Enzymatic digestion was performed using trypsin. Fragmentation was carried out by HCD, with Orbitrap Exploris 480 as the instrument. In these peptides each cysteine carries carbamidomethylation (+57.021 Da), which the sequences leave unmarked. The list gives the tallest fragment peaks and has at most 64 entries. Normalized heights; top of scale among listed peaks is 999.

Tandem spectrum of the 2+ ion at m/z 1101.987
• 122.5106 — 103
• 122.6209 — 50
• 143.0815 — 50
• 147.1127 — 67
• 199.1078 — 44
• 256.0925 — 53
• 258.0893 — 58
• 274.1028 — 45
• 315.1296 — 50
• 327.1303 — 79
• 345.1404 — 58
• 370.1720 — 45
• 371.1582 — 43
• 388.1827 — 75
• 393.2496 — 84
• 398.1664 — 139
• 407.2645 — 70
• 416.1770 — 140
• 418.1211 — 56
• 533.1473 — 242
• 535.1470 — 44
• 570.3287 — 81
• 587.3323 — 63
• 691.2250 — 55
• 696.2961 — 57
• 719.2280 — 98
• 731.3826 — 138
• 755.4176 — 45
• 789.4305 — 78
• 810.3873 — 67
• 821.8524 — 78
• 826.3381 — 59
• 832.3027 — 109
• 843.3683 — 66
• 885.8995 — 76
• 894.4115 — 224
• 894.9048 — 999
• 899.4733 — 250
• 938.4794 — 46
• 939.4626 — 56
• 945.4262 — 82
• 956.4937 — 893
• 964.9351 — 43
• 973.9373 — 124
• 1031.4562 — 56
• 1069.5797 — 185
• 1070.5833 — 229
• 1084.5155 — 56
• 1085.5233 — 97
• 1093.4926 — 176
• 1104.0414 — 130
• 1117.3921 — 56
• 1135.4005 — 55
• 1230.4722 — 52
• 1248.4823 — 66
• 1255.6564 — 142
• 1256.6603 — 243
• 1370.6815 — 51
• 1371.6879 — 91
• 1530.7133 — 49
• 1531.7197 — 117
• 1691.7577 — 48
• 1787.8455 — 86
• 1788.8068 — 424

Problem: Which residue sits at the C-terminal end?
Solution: K, lysine.

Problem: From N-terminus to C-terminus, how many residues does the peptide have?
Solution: Its length is 21 residues.

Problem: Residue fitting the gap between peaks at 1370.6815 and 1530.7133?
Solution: The difference is 160.0318, which corresponds to cysteine (C) with carbamidomethylation, residue mass 160.0306.

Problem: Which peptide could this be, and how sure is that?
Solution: AADGTPCCDWIGPAGSGHFVK (0.99)

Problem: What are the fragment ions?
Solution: 147.1127 is y1, 393.2496 is y3, 587.3323 is y5, 731.3826 is y7, 899.4733 is y9, 956.4937 is y10, 1069.5797 is y11, 1255.6564 is y12, 1370.6815 is y13, 1530.7133 is y14, 143.0815 is b2, 315.1296 is b4, 416.1770 is b5, 938.4794 is y10-H2O, 939.4626 is y10-NH3, 398.1664 is b5-H2O, 388.1827 is a5, 256.0925 is internal DGT-H2O, 274.1028 is internal DGT, 345.1404 is internal ADGT, 370.1720 is internal PAGSG, 371.1582 is internal DGTP, 418.1211 is internal PCC, 533.1473 is internal PCCD, 719.2280 is internal PCCDW, 1070.5833 is y11 isotope

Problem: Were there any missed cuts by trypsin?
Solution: No, none.

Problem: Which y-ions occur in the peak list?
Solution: y1, y3, y5, y7, y9, y10, y11, y12, y13 and y14.

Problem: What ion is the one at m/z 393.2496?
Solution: Peak at m/z 393.2496, assigned y3: the last 3 residues (FVK), charge 1+.

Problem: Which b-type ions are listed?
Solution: b2, b4 and b5.